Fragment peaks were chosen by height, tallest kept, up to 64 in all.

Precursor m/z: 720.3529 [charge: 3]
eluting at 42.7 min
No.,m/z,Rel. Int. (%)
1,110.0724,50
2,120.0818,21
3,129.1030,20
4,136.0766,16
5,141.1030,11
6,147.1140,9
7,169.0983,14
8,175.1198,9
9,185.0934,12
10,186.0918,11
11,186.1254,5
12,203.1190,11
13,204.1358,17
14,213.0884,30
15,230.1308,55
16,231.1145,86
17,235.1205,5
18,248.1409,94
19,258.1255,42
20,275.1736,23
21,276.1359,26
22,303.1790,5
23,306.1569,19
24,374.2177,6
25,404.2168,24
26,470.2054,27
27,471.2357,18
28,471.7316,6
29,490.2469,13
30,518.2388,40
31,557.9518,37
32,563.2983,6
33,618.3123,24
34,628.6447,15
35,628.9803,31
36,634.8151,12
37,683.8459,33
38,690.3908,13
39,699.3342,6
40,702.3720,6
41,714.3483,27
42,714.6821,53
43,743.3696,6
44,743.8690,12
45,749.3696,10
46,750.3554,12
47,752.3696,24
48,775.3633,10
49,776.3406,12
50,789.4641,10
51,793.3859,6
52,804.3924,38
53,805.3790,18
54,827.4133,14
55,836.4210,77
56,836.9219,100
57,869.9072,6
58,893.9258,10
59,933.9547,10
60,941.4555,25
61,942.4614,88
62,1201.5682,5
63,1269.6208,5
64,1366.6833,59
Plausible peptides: {"QFPDPAHPNTLHWVDEAGK": 0.99}
Mods: none
Formula: C98H139N27O29
Calculated monoisotopic mass: 2158.0232 Da
Error: +6.3 ppm
Intensity explained: 77%
Ions assigned: 836.9219 y_15 2+ iso1; 248.1409 a_2; 942.4614 y_17 2+; 836.4210 y_15 2+; 1366.6833 y_12; 714.6821 p-NH3 3+; 110.0724 H immonium; 258.1255 b_2-H2O; 518.2388 internal-PDPAH; 804.3924 y_7; 683.8459 y_12 2+; 628.9803 y_17 3+ iso1; 213.0884 internal-PD; 470.2054 b_4-H2O; 714.3483 p-H2O 3+; 276.1359 b_2; 941.4555 y_8; 752.3696 y_13 2+; 404.2168 y_4; 618.3123 y_6; 275.1736 y_3; 120.0818 F immonium; 129.1030 y_1-H2O; 306.1569 internal-PAH; 471.2357 y_8 2+; 204.1358 y_2; 628.6447 y_17 3+; 827.4133 y_15-H2O 2+; 169.0983 internal-PA; 743.8690 y_13-NH3 2+; 185.0934 internal-PD-CO; 776.3406 b_7-NH3; 141.1030 internal-PA-CO; 933.9547 y_17-NH3 2+; 893.9258 y_16 2+; 775.3633 b_7-H2O; 147.1140 y_1; 743.3696 y_13-H2O 2+; 869.9072 b_15-NH3 2+; 563.2983 internal-PNTLH; 1269.6208 y_11; 235.1205 internal-HP; 186.1254 y_2-H2O; 1201.5682 b_11-NH3

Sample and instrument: The sample is from Homo sapiens. Fragmentation technique: HCD.